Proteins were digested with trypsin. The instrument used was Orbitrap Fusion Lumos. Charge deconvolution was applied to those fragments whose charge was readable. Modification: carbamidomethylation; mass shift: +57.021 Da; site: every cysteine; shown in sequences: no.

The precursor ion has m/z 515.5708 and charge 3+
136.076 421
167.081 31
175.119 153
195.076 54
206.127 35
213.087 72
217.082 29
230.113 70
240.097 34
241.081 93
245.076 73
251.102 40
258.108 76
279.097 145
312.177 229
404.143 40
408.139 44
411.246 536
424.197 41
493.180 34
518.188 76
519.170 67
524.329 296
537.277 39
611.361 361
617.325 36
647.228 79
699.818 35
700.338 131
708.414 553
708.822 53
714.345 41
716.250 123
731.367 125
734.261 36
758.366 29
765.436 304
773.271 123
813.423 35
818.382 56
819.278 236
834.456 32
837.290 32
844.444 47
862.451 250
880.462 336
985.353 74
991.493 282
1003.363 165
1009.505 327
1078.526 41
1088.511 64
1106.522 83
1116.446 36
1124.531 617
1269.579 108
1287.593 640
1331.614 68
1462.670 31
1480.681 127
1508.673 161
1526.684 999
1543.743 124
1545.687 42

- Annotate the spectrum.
  136.076 (Imm-Y) | 175.119 (y1) | 206.127 (y3++) | 217.082 (internal DE-CO) | 230.113 (a2) | 240.097 (b2-H2O) | 241.081 (b2-NH3) | 245.076 (internal DE) | 251.102 (internal YD-CO) | 258.108 (b2) | 279.097 (internal YD) | 312.177 (y2) | 404.143 (b3-NH3) | 408.139 (internal EYD) | 411.246 (y3) | 518.188 (b4-H2O) | 519.170 (b4-NH3) | 524.329 (y4) | 611.361 (y5) | 647.228 (b5-H2O) | 699.818 (y12-H2O++) | 708.414 (y6) | 708.822 (y12++) | 765.436 (y7) | 819.278 (b7-H2O) | 837.290 (b7) | 862.451 (y8-H2O) | 880.462 (y8) | 991.493 (y9-H2O) | 1003.363 (b9-H2O) | 1009.505 (y9) | 1106.522 (y10-H2O) | 1116.446 (b10-H2O) | 1124.531 (y10) | 1269.579 (y11-H2O) | 1287.593 (y11)

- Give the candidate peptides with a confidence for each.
  1. QEYDES[+27.9949]GPSIVHR [90%]